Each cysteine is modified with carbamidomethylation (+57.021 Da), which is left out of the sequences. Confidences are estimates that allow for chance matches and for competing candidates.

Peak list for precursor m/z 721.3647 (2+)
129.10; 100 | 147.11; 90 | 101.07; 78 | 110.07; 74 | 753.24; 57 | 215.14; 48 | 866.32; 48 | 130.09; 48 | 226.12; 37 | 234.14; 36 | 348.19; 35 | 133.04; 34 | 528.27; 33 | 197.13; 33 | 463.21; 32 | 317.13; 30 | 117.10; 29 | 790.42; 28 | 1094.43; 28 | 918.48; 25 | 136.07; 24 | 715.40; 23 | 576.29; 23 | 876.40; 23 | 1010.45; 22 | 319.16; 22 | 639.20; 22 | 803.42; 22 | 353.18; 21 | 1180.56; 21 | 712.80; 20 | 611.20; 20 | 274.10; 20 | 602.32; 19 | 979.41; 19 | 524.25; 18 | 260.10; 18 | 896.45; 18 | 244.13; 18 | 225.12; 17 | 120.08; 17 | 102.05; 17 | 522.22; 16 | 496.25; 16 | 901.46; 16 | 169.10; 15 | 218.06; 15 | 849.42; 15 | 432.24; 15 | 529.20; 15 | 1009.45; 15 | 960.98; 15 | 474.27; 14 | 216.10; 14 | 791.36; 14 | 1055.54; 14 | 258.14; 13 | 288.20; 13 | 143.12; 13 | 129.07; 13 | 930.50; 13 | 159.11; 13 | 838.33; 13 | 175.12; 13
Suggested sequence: ADSLHQSLSALGDK (0.99)
Theoretical neutral mass: 1440.7209 Da | Matched intensity: 37% | Bond coverage: 7 of 13 | Protein: Alanine--tRNA ligase (AARS, A0A671VHR4) | Position in protein: 775-788 | Observed mass: 1440.715 Da
Explained peaks:
129.10; 100 "y1-H2O+" | 147.11; 90 "y1+" | 101.07; 78 "imm Q" | 110.07; 74 "imm H" | 753.24; 57 "n/a" | 215.14; 48 "n/a" | 866.32; 48 "n/a" | 130.09; 48 "y1-NH3+" | 226.12; 37 "n/a" | 234.14; 36 "n/a" | 348.19; 35 "n/a" | 133.04; 34 "n/a" | 528.27; 33 "y10++" | 197.13; 33 "n/a" | 463.21; 32 "n/a" | 317.13; 30 "n/a" | 117.10; 29 "n/a" | 790.42; 28 "y8+" | 1094.43; 28 "n/a" | 918.48; 25 "y9+" | 136.07; 24 "n/a" | 715.40; 23 "n/a" | 576.29; 23 "n/a" | 876.40; 23 "n/a" | 1010.45; 22 "n/a" | 319.16; 22 "y3+" | 639.20; 22 "n/a" | 803.42; 22 "n/a" | 353.18; 21 "n/a" | 1180.56; 21 "n/a" | 712.80; 20 "n/a" | 611.20; 20 "n/a" | 274.10; 20 "b3+" | 602.32; 19 "n/a" | 979.41; 19 "n/a" | 524.25; 18 "b5+" | 260.10; 18 "n/a" | 896.45; 18 "n/a" | 244.13; 18 "y2-H2O+" | 225.12; 17 "n/a" | 120.08; 17 "n/a" | 102.05; 17 "n/a" | 522.22; 16 "n/a" | 496.25; 16 "a5+" | 901.46; 16 "y9-NH3+" | 169.10; 15 "n/a" | 218.06; 15 "n/a" | 849.42; 15 "n/a" | 432.24; 15 "y4+" | 529.20; 15 "n/a" | 1009.45; 15 "n/a" | 960.98; 15 "n/a" | 474.27; 14 "n/a" | 216.10; 14 "n/a" | 791.36; 14 "n/a" | 1055.54; 14 "y10+" | 258.14; 13 "n/a" | 288.20; 13 "n/a" | 143.12; 13 "n/a" | 129.07; 13 "n/a" | 930.50; 13 "n/a" | 159.11; 13 "n/a" | 838.33; 13 "n/a" | 175.12; 13 "n/a"

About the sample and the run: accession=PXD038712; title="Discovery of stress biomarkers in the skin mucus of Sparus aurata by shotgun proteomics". The sample comes from Sparus aurata. The sample: material: skin mucus; treatment: hypoxia. The digest was prepared with trypsin. Instrument of acquisition: Q Exactive.